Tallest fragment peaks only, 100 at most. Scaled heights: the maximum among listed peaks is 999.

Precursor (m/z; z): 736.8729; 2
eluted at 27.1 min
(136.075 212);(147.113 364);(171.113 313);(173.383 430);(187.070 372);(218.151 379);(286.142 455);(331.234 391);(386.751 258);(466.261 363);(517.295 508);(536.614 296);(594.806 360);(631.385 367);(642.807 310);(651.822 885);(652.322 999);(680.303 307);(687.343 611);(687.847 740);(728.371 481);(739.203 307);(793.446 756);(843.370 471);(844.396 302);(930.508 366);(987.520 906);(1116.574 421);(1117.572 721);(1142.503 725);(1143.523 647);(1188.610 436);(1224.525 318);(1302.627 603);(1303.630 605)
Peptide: VADAEGHYLGELAK, near certain, 99%
Theoretical neutral mass: 1471.7307 Da
Mass error: +0.4 ppm
Backbone bonds with an ion: 12 of 13
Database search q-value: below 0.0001
Organism: Ferrimicrobium acidiphilum
Measured neutral mass: 1471.731 Da
Peak assignments: y12 2+ M+1 652.32 | y9 987.52 | y12 2+ 651.82 | y7 793.45 | y13 2+ M+1 687.85 | b11 1142.50 | y13 2+ 687.34 | y12 M+1 1303.63 | y12 1302.63 | y5 517.30 | precursor-NH3 2+ 728.37 | b8 843.37 | b3 286.14 | y10 1116.57 | y3 331.23 | y2 218.15 | int AD 187.07 | y8 930.51 | y1 147.11 | b2 171.11 | y12-H2O 2+ 642.81 | b7 680.30 | imm Y 136.08

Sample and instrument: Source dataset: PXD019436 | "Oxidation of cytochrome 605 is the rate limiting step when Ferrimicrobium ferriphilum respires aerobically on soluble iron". The sample was obtained from Ferrimicrobium acidiphilum DSM 19497. Recorded for this sample: strain: DSM 19497; material: cells. Digest: trypsin. The spectra come from Orbitrap Fusion, and fragmentation was by HCD.